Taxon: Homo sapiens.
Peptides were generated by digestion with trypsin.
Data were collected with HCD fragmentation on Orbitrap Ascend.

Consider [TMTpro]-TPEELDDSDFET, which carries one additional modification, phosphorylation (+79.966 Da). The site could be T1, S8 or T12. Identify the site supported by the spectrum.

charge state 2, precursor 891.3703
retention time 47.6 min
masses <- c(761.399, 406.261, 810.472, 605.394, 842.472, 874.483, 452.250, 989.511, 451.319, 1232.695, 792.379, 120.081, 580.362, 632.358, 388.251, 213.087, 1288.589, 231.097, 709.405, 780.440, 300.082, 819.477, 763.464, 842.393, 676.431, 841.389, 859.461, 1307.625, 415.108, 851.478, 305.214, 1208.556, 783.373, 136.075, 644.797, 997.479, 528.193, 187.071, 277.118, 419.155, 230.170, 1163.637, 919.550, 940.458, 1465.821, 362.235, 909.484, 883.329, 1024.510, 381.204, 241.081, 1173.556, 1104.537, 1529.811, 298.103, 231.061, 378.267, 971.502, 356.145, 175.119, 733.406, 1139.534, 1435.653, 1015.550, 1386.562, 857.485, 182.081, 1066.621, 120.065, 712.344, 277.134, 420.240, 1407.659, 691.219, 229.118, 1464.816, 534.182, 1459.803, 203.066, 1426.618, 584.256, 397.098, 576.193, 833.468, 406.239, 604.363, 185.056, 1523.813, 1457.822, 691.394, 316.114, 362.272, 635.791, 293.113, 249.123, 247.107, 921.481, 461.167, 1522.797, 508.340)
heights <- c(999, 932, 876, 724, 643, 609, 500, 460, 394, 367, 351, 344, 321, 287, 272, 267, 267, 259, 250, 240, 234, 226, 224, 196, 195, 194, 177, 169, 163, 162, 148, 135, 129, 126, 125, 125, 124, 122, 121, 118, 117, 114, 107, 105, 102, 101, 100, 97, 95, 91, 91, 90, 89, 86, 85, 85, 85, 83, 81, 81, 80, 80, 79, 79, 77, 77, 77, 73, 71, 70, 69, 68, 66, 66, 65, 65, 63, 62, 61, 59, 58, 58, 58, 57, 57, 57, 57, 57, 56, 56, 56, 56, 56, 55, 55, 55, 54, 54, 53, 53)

Ion(s) y1 at 120.065 and b9 at 1386.562: match for S8, no match for T12. What is seen for b1 at 406.261, b4 at 761.399 and b5 at 874.483 fits S8 and does not fit T1. The answer is S8, corresponding to [TMTpro]-TPEELDDS[Phospho]DFET.

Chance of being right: 0.99
Ion assignments: 120.065 [y1 +T] | 406.261 [b1 +[TMTpro]-T] | 632.358 [b3 +PE] | 761.399 [b4 +E] | 874.483 [b5 +L] | 989.511 [b6 +D] | 1104.537 [b7 +D] | 1386.562 [b9 +S[Phospho]D] | 231.097 [y2-H2O] | 971.502 [b6-H2O] | 1173.556 [b8-H3PO4] | 1288.589 [b9-H3PO4] | 1435.653 [b10-H3PO4] | 378.267 [a1] | 604.363 [a3] | 733.406 [a4] | 356.145 [PEE internal] | 584.256 [PEELD internal] | 120.081 [F immonium] | 305.214 [cleaved tag]